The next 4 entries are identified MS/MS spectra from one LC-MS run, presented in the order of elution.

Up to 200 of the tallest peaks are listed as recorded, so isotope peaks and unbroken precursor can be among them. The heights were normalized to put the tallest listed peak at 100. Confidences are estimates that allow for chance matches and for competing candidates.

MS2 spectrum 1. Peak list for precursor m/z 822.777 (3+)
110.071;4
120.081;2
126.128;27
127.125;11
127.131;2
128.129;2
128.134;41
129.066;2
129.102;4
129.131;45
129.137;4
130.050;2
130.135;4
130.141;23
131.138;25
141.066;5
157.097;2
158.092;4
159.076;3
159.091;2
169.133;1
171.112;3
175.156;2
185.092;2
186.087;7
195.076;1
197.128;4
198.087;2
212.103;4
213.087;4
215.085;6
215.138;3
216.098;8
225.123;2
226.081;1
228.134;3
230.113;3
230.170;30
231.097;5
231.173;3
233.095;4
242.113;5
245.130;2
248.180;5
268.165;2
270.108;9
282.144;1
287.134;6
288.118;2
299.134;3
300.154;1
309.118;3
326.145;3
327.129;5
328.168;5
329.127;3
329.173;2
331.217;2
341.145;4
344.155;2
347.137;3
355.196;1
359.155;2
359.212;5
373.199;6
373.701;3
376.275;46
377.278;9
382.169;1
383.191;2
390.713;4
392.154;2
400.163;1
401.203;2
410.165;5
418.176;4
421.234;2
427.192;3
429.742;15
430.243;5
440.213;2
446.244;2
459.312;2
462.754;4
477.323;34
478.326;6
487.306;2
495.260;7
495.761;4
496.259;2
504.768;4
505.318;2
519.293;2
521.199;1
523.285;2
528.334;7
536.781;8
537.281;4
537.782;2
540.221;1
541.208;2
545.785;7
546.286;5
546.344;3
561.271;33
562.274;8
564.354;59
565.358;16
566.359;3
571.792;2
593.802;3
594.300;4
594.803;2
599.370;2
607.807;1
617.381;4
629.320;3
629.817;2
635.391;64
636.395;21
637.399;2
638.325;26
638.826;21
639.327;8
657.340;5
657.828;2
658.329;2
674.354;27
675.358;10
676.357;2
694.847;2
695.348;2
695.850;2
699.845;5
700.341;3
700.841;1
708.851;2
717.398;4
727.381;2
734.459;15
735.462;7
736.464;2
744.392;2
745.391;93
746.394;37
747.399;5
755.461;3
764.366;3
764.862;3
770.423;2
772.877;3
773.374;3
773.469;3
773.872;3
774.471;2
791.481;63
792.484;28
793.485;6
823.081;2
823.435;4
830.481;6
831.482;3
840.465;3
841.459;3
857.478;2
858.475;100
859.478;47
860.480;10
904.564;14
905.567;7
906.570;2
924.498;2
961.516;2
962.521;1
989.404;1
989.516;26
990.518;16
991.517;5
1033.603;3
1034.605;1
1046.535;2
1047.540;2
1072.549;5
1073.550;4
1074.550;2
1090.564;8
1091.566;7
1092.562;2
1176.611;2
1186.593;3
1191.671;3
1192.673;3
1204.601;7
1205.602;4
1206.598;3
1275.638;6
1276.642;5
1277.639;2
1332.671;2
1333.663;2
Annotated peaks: 858.475 b6 | 745.391 b5 | 635.391 y4 | 791.481 y6 | 564.354 y3 | 859.478 b6 isotope | 376.275 y1 | 129.131 reporter ion | 128.134 reporter ion | 746.394 b5 isotope | 477.323 y2 | 561.271 b3 | 230.170 tag ion | 792.484 y6 isotope | 674.354 b4 | 126.128 reporter ion | 989.516 b7 | 131.138 reporter ion | 130.141 reporter ion | 636.395 y4 isotope | 990.518 b7 isotope | 565.358 y3 isotope | 734.459 y5 | 904.564 y7 | 127.125 reporter ion | 860.480 b6 2nd isotope | 675.358 b4 isotope | 377.278 y1 isotope | 270.108 int GTE-18 | 1090.564 b8 | 562.274 b3 isotope | 216.098 int TN | 905.567 y7 isotope | 735.462 y5 isotope | 186.087 int NA | 1204.601 b9 | 1091.566 b8 isotope | 478.326 y2 isotope | 1275.638 b10 | 793.485 y6 2nd isotope | 830.481 a6 | 215.085 int MT-18 | 287.134 int TNA | 747.399 b5 2nd isotope | 991.517 b7 2nd isotope | 141.066 int GT-18 | 1276.642 b10 isotope | 231.097 int TE | 359.212 b1 | 1072.549 b8-18 | 212.103 int AGT-18 | 418.176 int MTNA | 213.087 int TE-18 | 717.398 a5 | 129.102 int GV-28 | 233.095 int MT | 617.381 y4-18 | 1205.602 b9 isotope | 1073.550 b8-18 isotope | 158.092 int NA-28 | 129.137 reporter ion | 130.135 reporter ion | 1191.671 y10 | 1033.603 y8 | 1186.593 b9-18 | 347.137 int MTN | 231.173 tag ion isotope | 1192.673 y10 isotope | 329.127 int MTN-18 | 230.113 int AGT | 831.482 a6 isotope | 546.344 y3-18 | 159.076 int GT | 773.469 y6-18 | 840.465 b6-18 | 171.112 int IG | 1206.598 b9 2nd isotope | 566.359 y3 2nd isotope | 228.134 int GVA | 344.155 int TNAG | 459.312 y2-18 | 128.129 reporter ion | 288.118 int GTE | 401.203 int GTEI | 906.570 y7 2nd isotope | 774.471 y6-18 isotope | 198.087 int TN-18 | 331.217 a1 | 446.244 b2 | 127.131 reporter ion | 637.399 y4 2nd isotope | 1277.639 b10 2nd isotope | 157.097 int GV | 727.381 b5-18 | 961.516 a7 | 1092.562 b8 2nd isotope | 359.155 int AGTE | 676.357 b4 2nd isotope | 1333.663 b11 isotope | 1332.671 b11 | 129.066 int AG | 1176.611 a9 | 736.464 y5 2nd isotope | 245.130 int LM | 1074.550 b8-18 2nd isotope | 1034.605 y8 isotope | 962.521 a7 isotope | 300.154 int DLA
Proposed peptide: (+229.16)-ESDLALMTNAGTEIGVASTK(+229.16)
Confidence: high, 99%

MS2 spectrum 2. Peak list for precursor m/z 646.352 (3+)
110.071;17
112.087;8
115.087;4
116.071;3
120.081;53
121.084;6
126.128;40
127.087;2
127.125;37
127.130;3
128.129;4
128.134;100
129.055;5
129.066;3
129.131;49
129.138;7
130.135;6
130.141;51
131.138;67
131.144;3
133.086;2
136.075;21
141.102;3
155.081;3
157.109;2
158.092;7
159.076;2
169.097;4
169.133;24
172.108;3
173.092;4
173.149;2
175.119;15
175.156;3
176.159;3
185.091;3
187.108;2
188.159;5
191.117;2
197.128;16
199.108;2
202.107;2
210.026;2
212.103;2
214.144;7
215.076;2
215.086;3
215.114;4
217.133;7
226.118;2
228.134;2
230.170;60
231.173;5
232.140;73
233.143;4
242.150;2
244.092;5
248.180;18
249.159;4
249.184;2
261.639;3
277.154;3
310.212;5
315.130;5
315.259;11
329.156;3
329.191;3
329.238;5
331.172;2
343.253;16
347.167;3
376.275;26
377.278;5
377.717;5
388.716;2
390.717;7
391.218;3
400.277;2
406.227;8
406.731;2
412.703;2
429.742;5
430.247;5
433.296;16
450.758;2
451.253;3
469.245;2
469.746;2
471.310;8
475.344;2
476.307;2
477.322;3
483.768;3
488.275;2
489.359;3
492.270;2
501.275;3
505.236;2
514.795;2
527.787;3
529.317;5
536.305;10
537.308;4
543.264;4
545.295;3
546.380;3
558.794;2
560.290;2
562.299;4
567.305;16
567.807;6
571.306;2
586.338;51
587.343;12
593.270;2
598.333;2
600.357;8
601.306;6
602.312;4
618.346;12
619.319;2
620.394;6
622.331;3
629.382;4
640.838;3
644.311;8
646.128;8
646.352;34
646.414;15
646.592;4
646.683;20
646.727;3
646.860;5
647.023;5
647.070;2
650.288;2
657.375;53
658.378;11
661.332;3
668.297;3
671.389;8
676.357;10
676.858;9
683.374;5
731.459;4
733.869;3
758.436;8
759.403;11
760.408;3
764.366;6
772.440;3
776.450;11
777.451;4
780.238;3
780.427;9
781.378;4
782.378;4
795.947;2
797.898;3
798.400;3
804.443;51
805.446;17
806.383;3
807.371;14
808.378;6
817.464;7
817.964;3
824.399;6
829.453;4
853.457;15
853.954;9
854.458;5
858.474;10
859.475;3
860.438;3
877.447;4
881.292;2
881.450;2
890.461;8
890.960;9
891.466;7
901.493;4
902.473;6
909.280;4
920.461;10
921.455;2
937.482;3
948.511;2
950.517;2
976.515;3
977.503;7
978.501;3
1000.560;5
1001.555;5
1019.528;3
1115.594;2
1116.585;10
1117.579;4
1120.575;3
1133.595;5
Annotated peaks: 128.134 reporter ion | 232.140 y2 | 131.138 reporter ion | 230.170 tag ion | 120.081 F immonium | 657.375 b4 | 130.141 reporter ion | 586.338 b3 | 804.443 b5 | 129.131 reporter ion | 126.128 reporter ion | 127.125 reporter ion | 646.352 precursor^3+ | 169.133 int PV-28 | 136.075 Y immonium | 646.683 precursor^3+ isotope | 805.446 b5 isotope | 567.305 y10^2+ | 343.253 b1 | 197.128 int PV | 853.457 b13^2+ | 175.119 y1 | 807.371 y7-17 | 587.343 b3 isotope | 776.450 a5 | 658.378 b4 isotope | 315.259 a1 | 676.357 y12^2+ | 920.461 y8-17 | 1116.585 y10-17 | 853.954 b13^2+ isotope | 676.858 y12^2+ isotope | 471.310 b2 | 644.311 y6-17 | 112.087 R-17 immonium | 129.138 reporter ion | 158.092 y1-17 | 121.084 F immonium isotope | 824.399 y7 | 567.807 y10^2+ isotope | 130.135 reporter ion | 808.378 y7-17 isotope | 1000.560 b7 | 854.458 b13^2+ 2nd isotope | 647.023 precursor^3+ 2nd isotope | 1133.595 y10 | 310.212 int PVL | 244.092 int QD | 315.130 int QDA | 1001.555 b7 isotope | 231.173 tag ion isotope | 629.382 a4 | 1117.579 y10-17 isotope | 777.451 a5 isotope | 543.264 y5-17 | 215.114 y2-17 | 128.129 reporter ion | 233.143 y2 isotope | 901.493 b6 | 249.159 int LY-28 | 127.130 reporter ion | 347.167 y3 | 1019.528 y9-17 | 798.400 y14^2+ isotope | 277.154 int LY | 797.898 y14^2+ | 329.156 y3-18 | 640.838 y11^2+ | 806.383 y7-18 | 131.144 reporter ion | 733.869 y13^2+ | 661.332 y6 | 937.482 y8 | 795.947 b12^2+ | 159.076 int TG | 469.746 y8^2+ isotope | 558.794 y10-17^2+ | 412.703 y7^2+ | 469.245 y8^2+ | 560.290 y5 | 331.172 y6^2+ | 157.109 y1-18 | 1115.594 y10-18
Proposed peptide: (+229.16)-LQDAFPVLYTGRDGR
Confidence: high, 99%

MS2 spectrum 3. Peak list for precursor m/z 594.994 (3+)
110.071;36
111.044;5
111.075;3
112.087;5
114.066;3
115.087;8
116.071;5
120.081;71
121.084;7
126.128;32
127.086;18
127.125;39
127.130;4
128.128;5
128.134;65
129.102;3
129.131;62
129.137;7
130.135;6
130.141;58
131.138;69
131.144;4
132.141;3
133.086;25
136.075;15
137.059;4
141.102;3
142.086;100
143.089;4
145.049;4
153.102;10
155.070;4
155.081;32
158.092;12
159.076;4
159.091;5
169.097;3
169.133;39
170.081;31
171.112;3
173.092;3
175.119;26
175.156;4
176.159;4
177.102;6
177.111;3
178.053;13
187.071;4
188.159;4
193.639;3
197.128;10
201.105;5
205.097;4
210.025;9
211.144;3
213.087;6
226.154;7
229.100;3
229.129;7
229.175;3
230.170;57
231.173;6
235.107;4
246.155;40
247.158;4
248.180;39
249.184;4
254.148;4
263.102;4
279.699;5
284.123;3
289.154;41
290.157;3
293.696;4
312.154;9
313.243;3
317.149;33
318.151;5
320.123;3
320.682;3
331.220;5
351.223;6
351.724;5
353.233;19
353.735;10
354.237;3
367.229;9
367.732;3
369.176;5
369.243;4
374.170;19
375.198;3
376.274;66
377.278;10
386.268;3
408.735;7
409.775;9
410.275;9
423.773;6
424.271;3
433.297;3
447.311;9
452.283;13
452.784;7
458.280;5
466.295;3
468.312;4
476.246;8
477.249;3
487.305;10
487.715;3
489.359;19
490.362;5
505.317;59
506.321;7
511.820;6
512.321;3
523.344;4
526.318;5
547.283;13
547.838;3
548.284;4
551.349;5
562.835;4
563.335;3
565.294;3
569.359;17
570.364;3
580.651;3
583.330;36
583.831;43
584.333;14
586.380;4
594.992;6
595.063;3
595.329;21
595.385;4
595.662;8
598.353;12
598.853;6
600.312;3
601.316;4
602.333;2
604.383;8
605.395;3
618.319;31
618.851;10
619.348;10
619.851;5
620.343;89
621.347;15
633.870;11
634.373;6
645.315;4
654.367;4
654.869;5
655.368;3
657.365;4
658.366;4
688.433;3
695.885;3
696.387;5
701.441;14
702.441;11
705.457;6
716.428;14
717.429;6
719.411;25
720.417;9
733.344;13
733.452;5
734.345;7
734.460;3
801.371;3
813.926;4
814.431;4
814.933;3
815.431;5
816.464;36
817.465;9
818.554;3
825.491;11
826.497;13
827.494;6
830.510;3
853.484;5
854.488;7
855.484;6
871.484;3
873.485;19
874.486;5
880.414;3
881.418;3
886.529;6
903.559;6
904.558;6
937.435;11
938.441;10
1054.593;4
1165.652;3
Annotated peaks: 120.081 F immonium | 131.138 reporter ion | 128.134 reporter ion | 129.131 reporter ion | 130.141 reporter ion | 230.170 tag ion | 583.831 b8^2+ isotope | 246.155 y2 | 127.125 reporter ion | 583.330 b8^2+ | 126.128 reporter ion | 618.319 y6 | 175.119 y1 | 569.359 b3-17 | 584.333 b8^2+ 2nd isotope | 716.428 b4-17 | 452.283 b6^2+ | 733.344 y7 | 547.283 y5 | 158.092 y1-17 | 937.435 y9 | 619.348 b9^2+ isotope | 618.851 b9^2+ | 938.441 y9 isotope | 367.229 b4^2+ | 476.246 y4 | 129.137 reporter ion | 734.345 y7 isotope | 121.084 F immonium isotope | 452.784 b6^2+ isotope | 229.129 y2-17 | 903.559 b6 | 904.558 b6 isotope | 594.992 precursor^3+ | 231.173 tag ion isotope | 717.429 b4-17 isotope | 423.773 b5^2+ | 130.135 reporter ion | 886.529 b6-17 | 705.457 a4 | 112.087 R-17 immonium | 128.128 reporter ion | 619.851 b9^2+ 2nd isotope | 654.869 b10^2+ isotope | 733.452 b4 | 654.367 b10^2+ | 468.312 b2-17 | 131.144 reporter ion | 293.696 b3^2+ | 247.158 y2 isotope | 127.130 reporter ion | 548.284 y5 isotope | 586.380 b3 | 320.123 int GFD | 570.364 b3-17 isotope | 193.639 b1^2+ | 424.271 b5^2+ isotope | 880.414 y8 | 1165.652 b8 | 375.198 y3 | 881.418 y8 isotope | 132.141 reporter ion isotope | 386.268 b1 | 655.368 b10^2+ 2nd isotope | 477.249 y4 isotope | 695.885 b11-18^2+ | 734.460 b4 isotope | 367.732 b4^2+ isotope | 600.312 y6-18
Proposed peptide: (+229.16)-RVTFLGFDAATEAR
Confidence: high, 99%

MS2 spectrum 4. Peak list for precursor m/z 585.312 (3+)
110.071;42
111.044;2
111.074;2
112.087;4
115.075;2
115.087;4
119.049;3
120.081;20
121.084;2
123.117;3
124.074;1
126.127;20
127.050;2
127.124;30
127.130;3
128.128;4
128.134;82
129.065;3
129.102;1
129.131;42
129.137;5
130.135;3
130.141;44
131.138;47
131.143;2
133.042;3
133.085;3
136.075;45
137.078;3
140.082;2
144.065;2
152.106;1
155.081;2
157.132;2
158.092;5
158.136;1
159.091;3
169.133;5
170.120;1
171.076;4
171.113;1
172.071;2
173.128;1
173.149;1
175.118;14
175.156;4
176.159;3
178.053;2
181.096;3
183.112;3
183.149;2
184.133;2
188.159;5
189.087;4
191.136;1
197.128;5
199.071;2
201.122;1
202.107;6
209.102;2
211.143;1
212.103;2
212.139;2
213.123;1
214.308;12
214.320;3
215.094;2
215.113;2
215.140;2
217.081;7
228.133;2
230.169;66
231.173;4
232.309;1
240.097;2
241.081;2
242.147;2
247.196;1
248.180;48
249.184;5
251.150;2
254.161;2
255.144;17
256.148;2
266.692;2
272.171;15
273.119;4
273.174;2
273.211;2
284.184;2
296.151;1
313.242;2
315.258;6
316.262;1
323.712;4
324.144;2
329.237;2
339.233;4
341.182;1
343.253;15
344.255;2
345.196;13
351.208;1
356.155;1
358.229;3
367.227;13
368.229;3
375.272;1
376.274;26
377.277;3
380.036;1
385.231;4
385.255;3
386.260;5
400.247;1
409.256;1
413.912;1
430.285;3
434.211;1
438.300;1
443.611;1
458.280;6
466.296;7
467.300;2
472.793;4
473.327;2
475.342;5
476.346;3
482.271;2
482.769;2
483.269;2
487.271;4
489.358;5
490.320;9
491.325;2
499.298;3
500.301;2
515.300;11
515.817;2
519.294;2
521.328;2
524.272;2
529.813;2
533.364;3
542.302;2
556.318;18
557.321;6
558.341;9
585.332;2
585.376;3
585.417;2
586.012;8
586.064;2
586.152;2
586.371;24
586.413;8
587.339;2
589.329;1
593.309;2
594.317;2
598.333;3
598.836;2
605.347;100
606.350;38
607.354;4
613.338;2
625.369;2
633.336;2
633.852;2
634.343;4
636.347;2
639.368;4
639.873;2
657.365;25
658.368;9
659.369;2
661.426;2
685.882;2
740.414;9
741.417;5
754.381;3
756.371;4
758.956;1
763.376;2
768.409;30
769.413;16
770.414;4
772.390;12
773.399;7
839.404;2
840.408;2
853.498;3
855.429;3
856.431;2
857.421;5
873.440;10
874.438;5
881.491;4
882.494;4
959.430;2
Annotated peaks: 605.347 b3 | 128.134 reporter ion | 230.169 tag ion | 131.138 reporter ion | 136.075 Y immonium | 130.141 reporter ion | 129.131 reporter ion | 606.350 b3 isotope | 768.409 b4 | 127.124 reporter ion | 657.365 y6 | 120.081 F immonium | 126.127 reporter ion | 556.318 y5 | 255.144 y2-17 | 769.413 b4 isotope | 343.253 b1 | 272.171 y2 | 175.118 y1 | 772.390 y7 | 873.440 y8 | 658.368 y6 isotope | 490.320 b2 | 740.414 a4 | 217.081 int TD | 773.399 y7 isotope | 557.321 y5 isotope | 315.258 a1 | 874.438 y8 isotope | 129.137 reporter ion | 741.417 a4 isotope | 197.128 int LT-18 | 158.092 y1-17 | 881.491 b5 | 231.173 tag ion isotope | 607.354 b3 2nd isotope | 273.119 int TGN | 128.128 reporter ion | 189.087 int TD-28 | 770.414 b4 2nd isotope | 882.494 b5 isotope | 112.087 R-17 immonium | 499.298 y4 | 385.255 y3 | 855.429 y8-18 | 754.381 y7-18 | 853.498 a5 | 137.078 Y immonium isotope | 127.130 reporter ion | 130.135 reporter ion | 131.143 reporter ion | 659.369 y6 2nd isotope | 482.271 y4-17 | 254.161 y2-18 | 344.255 b1 isotope | 491.325 b2 isotope | 273.174 y2 isotope | 183.149 int LP-28 | 856.431 y8-18 isotope | 228.133 int NL | 172.071 int GN | 256.148 y2-17 isotope | 500.301 y4 isotope | 121.084 F immonium isotope | 215.140 int LT | 199.071 int TD-18 | 587.339 b3-18 | 211.143 int LP | 316.262 a1 isotope
Proposed peptide: (+229.16)-LFDYLTDTGNLPR
Confidence: fairly high, 90%

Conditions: The proteins had been digested by trypsin.